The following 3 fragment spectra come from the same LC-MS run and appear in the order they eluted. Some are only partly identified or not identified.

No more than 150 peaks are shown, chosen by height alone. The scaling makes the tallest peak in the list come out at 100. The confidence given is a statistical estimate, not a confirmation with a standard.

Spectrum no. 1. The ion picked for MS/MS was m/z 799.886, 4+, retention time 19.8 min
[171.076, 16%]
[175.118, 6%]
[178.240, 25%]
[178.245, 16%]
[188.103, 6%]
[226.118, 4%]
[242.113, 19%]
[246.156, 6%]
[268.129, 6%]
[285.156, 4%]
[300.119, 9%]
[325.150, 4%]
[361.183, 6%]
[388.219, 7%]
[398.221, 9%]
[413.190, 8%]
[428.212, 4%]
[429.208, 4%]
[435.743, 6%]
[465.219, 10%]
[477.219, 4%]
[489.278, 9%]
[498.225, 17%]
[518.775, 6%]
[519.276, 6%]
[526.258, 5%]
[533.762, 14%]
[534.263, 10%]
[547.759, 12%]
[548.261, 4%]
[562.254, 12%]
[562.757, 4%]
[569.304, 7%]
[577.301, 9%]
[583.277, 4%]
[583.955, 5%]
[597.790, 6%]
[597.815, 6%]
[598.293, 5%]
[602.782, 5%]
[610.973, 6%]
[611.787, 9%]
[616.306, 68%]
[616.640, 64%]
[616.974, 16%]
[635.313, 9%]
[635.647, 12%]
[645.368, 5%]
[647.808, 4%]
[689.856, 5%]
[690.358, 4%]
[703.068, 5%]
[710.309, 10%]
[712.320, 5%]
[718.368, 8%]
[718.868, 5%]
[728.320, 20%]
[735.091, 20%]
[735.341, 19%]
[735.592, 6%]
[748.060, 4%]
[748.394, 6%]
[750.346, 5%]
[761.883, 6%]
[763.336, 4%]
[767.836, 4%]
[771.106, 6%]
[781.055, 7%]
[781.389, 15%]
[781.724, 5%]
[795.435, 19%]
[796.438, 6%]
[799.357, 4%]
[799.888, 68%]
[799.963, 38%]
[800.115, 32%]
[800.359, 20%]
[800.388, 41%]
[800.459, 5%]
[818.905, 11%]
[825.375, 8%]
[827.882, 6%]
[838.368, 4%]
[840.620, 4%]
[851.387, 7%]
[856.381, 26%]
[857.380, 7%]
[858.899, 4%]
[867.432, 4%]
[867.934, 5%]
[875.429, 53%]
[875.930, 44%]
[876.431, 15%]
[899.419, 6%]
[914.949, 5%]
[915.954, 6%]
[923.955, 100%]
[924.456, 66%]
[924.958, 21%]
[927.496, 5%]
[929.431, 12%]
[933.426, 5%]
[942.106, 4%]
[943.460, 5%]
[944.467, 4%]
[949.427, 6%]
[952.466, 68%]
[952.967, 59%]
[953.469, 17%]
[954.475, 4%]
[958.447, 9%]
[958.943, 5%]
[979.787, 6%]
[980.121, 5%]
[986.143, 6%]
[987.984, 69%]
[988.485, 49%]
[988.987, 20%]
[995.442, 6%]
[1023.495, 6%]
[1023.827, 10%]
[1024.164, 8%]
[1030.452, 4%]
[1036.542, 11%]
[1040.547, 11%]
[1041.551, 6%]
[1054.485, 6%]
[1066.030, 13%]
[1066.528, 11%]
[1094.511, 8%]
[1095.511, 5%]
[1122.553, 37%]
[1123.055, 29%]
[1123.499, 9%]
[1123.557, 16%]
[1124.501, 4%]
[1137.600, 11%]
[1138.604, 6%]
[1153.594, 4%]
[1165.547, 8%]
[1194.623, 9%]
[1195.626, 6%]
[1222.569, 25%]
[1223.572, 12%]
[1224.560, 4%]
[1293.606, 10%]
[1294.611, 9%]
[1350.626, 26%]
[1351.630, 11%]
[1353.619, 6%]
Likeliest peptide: GAP[+15.9949]GEKGEGGPP[+15.9949]GVAGPP[+15.9949]GGSGP[+15.9949]AGPP[+15.9949]GPQGVKGER - 0.65
Identified fragments: 175.118 y1 +R, 361.183 y3 +GE, 489.278 y4 +K, 645.368 y6 +GV, 435.743 y8^2 +PQ, 927.496 y9 +G, 1040.547 y10 +P[+15.9949], 1137.600 y11 +P, 569.304 y11^2, 1194.623 y12 +G, 597.815 y12^2, 689.856 y14^2 +P[+15.9949]A, 718.368 y15^2 +G, 761.883 y16^2 +S, 818.905 y18^2 +GG, 875.429 y19^2 +P[+15.9949], 583.955 y19^3, 923.955 y20^2 +P, 616.306 y20^3, 952.466 y21^2 +G, 635.313 y21^3, 987.984 y22^2 +A, 1066.030 y24^2 +GV, 1122.553 y25^2 +P[+15.9949], 781.055 y26^3 +P, 1023.495 y34^3, 242.113 b3 +GAP[+15.9949], 856.381 b10, 477.219 b11^2 +P, 1123.499 b13 +P[+15.9949]G, 562.254 b13^2, 1222.569 b14 +V, 611.787 b14^2, 1293.606 b15 +A, 1350.626 b16 +G, 781.389 y17-18^2, 914.949 y20-18^2, 943.460 y21-18^2, 838.368 b10-18, 602.782 b14-18^2, 1095.511 a13, 799.888 prec^4, 171.076 int(P[+15.9949]G), 226.118 int(PQ), 268.129 int(GPP[+15.9949]), 285.156 int(QGV), 300.119 int(P[+15.9949]GE), 325.150 int(GGPP[+15.9949]), 428.212 int(P[+15.9949]GEK), 562.757 b13^2 isotope, 616.640 y20^3 isotope, 616.974 y20^3 2nd isotope, 635.647 y21^3 isotope, 690.358 y14^2 isotope, 718.868 y15^2 isotope, 857.380 b10 isotope, 875.930 y19^2 isotope, 876.431 y19^2 2nd isotope, 924.456 y20^2 isotope, 924.958 y20^2 2nd isotope, 952.967 y21^2 isotope, 953.469 y21^2 2nd isotope, 988.485 y22^2 isotope, 988.987 y22^2 2nd isotope, 1023.827 y34^3 isotope, 1024.164 y34^3 2nd isotope, 1041.551 y10 isotope, 1066.528 y24^2 isotope, 1123.055 y25^2 isotope, 1123.557 y25^2 2nd isotope, 1124.501 b13 isotope, 1138.604 y11 isotope, 1195.626 y12 isotope, 1223.572 b14 isotope, 1294.611 b15 isotope, 1351.630 b16 isotope

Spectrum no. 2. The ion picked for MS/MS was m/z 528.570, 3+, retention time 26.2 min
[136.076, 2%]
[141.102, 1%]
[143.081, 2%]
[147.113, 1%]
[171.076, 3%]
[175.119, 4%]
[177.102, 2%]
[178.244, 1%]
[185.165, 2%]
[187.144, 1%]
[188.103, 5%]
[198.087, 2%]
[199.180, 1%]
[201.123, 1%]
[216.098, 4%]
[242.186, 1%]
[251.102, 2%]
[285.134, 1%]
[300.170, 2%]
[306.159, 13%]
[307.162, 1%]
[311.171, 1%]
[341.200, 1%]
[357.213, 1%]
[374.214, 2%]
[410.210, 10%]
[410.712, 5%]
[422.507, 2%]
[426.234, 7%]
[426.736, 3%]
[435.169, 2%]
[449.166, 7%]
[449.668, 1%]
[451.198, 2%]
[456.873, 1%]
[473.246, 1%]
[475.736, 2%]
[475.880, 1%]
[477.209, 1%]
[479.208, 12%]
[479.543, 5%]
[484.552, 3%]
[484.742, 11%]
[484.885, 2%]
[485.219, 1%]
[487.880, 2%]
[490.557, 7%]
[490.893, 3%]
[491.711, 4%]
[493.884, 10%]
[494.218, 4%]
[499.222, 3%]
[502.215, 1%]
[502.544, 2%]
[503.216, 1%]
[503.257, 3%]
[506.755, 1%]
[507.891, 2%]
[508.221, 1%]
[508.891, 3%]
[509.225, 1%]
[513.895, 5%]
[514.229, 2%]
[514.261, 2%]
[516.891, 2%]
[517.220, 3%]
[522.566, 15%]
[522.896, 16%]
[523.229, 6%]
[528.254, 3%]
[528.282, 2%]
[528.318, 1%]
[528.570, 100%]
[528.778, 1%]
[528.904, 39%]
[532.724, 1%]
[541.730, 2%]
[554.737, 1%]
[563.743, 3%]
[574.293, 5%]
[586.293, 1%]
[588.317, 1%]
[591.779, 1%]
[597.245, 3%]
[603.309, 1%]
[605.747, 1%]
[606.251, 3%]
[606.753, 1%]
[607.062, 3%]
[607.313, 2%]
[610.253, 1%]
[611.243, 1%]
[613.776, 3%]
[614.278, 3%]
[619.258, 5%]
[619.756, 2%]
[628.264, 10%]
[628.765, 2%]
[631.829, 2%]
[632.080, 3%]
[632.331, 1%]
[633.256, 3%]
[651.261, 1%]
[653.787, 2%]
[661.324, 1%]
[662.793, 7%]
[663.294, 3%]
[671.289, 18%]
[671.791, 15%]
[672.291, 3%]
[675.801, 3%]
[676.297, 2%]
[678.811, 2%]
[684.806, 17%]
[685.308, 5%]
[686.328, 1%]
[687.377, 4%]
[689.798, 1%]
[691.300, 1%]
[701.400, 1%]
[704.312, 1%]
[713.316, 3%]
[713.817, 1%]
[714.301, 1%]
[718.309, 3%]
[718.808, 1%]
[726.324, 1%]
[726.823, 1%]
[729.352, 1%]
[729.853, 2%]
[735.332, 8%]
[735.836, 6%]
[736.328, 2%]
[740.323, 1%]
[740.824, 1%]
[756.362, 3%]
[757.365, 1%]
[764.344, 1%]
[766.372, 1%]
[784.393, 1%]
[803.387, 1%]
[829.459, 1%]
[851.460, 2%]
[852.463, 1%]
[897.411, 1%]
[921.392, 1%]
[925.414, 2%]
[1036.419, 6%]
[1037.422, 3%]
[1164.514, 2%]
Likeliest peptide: NTIEETGNLAEQAR and a calcium ion in place of two protons (+37.947 Da), position not fixed by the fragments - 0.90
Species: Homo sapiens
Identified fragments: 175.119 y1 +R, 374.214 y3 +QA, 503.257 y4 +E, 574.293 y5 +A, 687.377 y6 +L, 563.743 y10^2, 628.264 y11^2 +E, 684.806 y12^2 +I, 456.873 y12^3, 735.332 y13^2 +T, 490.557 y13^3, 216.098 b2 +NT, 784.393 y7-17, 554.737 y10-18^2, 619.258 y11-18^2, 675.801 y12-18^2, 726.324 y13-18^2, 198.087 b2-18, 311.171 b3-18, 188.103 a2, 522.566 prec-18^3, 522.896 prec-17^3, 528.570 prec^3, 490.893 y13^3 isotope, 523.229 prec-17^3 isotope, 528.904 prec^3 isotope, 619.756 y11-18^2 isotope, 628.765 y11^2 isotope, 676.297 y12-18^2 isotope, 685.308 y12^2 isotope, 726.823 y13-18^2 isotope, 735.836 y13^2 isotope

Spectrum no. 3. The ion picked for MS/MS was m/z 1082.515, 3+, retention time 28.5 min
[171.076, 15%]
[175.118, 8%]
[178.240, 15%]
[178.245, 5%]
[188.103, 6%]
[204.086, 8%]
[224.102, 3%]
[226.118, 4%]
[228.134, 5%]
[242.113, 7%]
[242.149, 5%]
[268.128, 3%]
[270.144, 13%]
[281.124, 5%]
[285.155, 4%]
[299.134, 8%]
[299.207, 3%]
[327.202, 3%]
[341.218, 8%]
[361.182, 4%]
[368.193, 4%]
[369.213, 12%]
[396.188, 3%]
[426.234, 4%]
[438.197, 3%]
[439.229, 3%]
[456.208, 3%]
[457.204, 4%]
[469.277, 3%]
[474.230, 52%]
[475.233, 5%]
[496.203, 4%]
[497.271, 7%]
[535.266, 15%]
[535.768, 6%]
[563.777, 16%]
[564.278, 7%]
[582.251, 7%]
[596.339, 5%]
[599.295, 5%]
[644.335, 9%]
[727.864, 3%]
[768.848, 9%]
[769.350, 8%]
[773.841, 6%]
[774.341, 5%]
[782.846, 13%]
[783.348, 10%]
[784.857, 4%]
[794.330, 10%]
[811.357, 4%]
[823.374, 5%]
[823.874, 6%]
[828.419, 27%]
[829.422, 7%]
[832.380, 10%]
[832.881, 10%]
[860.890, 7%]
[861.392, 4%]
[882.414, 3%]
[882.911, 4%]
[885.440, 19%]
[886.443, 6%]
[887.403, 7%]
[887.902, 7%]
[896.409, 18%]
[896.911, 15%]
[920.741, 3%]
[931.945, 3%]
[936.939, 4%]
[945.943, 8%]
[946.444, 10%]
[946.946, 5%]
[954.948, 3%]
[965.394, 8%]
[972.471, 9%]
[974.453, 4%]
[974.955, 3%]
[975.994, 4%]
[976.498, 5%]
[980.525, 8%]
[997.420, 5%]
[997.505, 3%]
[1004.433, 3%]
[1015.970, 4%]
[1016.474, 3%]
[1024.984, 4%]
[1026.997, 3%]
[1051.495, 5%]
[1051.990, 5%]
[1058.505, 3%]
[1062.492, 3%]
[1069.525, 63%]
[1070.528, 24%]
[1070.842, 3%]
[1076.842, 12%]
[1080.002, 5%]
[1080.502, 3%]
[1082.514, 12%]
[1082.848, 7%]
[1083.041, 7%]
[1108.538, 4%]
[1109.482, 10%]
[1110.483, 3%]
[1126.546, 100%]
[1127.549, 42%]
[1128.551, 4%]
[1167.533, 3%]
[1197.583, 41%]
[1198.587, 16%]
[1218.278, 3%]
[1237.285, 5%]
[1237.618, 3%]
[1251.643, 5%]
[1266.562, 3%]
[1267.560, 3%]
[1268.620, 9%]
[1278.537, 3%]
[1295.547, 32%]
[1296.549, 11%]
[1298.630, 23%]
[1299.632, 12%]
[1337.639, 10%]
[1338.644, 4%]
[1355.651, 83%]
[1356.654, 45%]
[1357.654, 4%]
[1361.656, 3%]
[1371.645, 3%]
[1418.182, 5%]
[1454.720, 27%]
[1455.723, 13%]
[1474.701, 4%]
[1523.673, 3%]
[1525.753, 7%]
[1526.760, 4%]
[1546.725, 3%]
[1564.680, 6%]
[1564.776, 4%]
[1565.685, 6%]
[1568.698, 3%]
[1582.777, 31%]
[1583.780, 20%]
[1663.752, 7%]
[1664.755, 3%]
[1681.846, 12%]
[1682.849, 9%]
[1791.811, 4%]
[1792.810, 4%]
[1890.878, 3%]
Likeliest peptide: GPSGP[+15.9949]P[+15.9949]GP[+15.9949]DGNKGEP[+15.9949]GVVGAVGTAGPSGPSGLP[+15.9949]GER - 0.30
Identified fragments: 175.118 y1 +R, 361.182 y3 +GE, 474.230 y4 +P[+15.9949], 644.335 y6 +GL, 828.419 y8 +PS, 885.440 y9 +G, 972.471 y10 +S, 1069.525 y11 +P, 535.266 y11^2, 1126.546 y12 +G, 563.777 y12^2, 1197.583 y13 +A, 599.295 y13^2, 1298.630 y14 +T, 1355.651 y15 +G, 1454.720 y16 +V, 727.864 y16^2, 1525.753 y17 +A, 1582.777 y18 +G, 1681.846 y19 +V, 975.994 y22^2 +P[+15.9949]GV, 242.113 b3 +GPS, 299.134 b4 +G, 582.251 b7 +P[+15.9949]P[+15.9949]G, 1109.482 b12, 1295.547 b14 +GE, 1564.680 b17 +P[+15.9949]GV, 782.846 b17^2, 1663.752 b18 +V, 832.380 b18^2, 860.890 b19^2 +G, 1791.811 b20 +A, 896.409 b20^2, 1890.878 b21 +V, 945.943 b21^2, 974.453 b22^2 +G, 1024.984 b23^2 +T, 457.204 y4-17, 285.155 y5-18^2, 1108.538 y12-18, 1337.639 y15-18, 1564.776 y18-18, 224.102 b3-18, 281.124 b4-18, 773.841 b17-18^2, 823.374 b18-18^2, 887.403 b20-18^2, 936.939 b21-18^2, 1015.970 b23-18^2, 1051.495 b24-18^2, 1080.002 b25-18^2, 1267.560 a14, 1076.842 prec-17^3, 1082.514 prec^3, 171.076 int(GP[+15.9949]), 226.118 int(AGP), 228.134 int(VGA), 270.144 int(P[+15.9949]GV), 327.202 int(VVGA), 369.213 int(P[+15.9949]GVV), 426.234 int(P[+15.9949]GVVG), 497.271 int(P[+15.9949]GVVGA), 475.233 y4 isotope, 535.768 y11^2 isotope, 564.278 y12^2 isotope, 774.341 b17-18^2 isotope, 783.348 b17^2 isotope, 823.874 b18-18^2 isotope, 829.422 y8 isotope, 832.881 b18^2 isotope, 861.392 b19^2 isotope, 886.443 y9 isotope, 887.902 b20-18^2 isotope, 896.911 b20^2 isotope, 946.444 b21^2 isotope, 946.946 b21^2 2nd isotope, 974.955 b22^2 isotope, 976.498 y22^2 isotope, 1016.474 b23-18^2 isotope, 1051.990 b24-18^2 isotope, 1070.528 y11 isotope, 1080.502 b25-18^2 isotope, 1082.848 prec^3 isotope, 1110.483 b12 isotope, 1127.549 y12 isotope, 1128.551 y12 2nd isotope, 1198.587 y13 isotope, 1296.549 b14 isotope, 1299.632 y14 isotope, 1338.644 y15-18 isotope, 1356.654 y15 isotope, 1357.654 y15 2nd isotope, 1455.723 y16 isotope, 1526.760 y17 isotope, 1565.685 b17 isotope, 1583.780 y18 isotope, 1664.755 b18 isotope, 1682.849 y19 isotope, 1792.810 b20 isotope

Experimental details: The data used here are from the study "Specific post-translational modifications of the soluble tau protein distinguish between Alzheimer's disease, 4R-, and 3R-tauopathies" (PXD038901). The sample analysed here came from Homo sapiens. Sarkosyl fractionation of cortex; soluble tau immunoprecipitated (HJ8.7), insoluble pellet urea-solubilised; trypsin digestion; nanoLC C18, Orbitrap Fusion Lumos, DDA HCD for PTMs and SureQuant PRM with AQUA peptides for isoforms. The sample: material: post mortem brain cortex. Proteolytic enzyme: trypsin. Acquired on Orbitrap Fusion Lumos with HCD.